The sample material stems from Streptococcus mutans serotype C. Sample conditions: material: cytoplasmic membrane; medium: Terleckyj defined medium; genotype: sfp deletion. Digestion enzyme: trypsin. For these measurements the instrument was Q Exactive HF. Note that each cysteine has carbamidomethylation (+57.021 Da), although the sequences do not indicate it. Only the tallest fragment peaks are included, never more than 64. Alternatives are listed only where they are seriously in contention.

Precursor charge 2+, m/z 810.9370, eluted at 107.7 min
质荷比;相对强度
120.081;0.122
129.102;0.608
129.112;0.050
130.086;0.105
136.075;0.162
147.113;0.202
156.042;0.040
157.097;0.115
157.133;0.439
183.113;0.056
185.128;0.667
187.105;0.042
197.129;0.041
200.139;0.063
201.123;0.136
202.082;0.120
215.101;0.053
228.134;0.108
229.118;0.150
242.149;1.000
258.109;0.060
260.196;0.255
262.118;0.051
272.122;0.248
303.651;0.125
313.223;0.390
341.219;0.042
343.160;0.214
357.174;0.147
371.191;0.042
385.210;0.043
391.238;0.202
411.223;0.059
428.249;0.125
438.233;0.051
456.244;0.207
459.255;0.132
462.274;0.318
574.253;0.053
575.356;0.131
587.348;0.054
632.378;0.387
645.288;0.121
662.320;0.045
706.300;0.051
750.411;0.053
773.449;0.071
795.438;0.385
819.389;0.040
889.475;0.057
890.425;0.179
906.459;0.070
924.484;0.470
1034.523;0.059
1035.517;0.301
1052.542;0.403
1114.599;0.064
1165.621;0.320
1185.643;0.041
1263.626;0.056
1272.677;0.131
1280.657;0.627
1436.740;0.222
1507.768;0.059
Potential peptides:
* IAGVDLQEYGLAMLK, very high
Elemental formula: C73H121N17O22S; Theoretical neutral mass: 1619.8593 Da; Bond coverage: 14 of 14; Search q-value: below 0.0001; Organism: Streptococcus mutans; Observed mass: 1619.859 Da
Peak identities: [(129.102, "y1-18"), (130.086, "y1-17"), (136.075, "Imm-Y"), (147.113, "y1"), (157.097, "internal GV"), (157.133, "a2"), (185.128, "b2"), (187.105, "internal VD-28"), (201.123, "internal DL-28"), (215.101, "internal VD"), (228.134, "internal AGV"), (229.118, "internal DL"), (242.149, "b3"), (258.109, "internal QE"), (260.196, "y2"), (272.122, "internal GVD"), (313.223, "a4"), (341.219, "b4"), (343.160, "internal AGVD"), (357.174, "internal DLQ"), (371.191, "internal LQE"), (385.210, "internal GVDL"), (391.238, "y3"), (428.249, "a5"), (438.233, "b5-18"), (456.244, "b5"), (462.274, "y4"), (575.356, "y5"), (632.378, "y6"), (795.438, "y7"), (924.484, "y8"), (1034.523, "y9-18"), (1035.517, "y9-17"), (1052.542, "y9"), (1165.621, "y10"), (1263.626, "y11-17"), (1280.657, "y11"), (1436.740, "y13"), (1507.768, "y14")]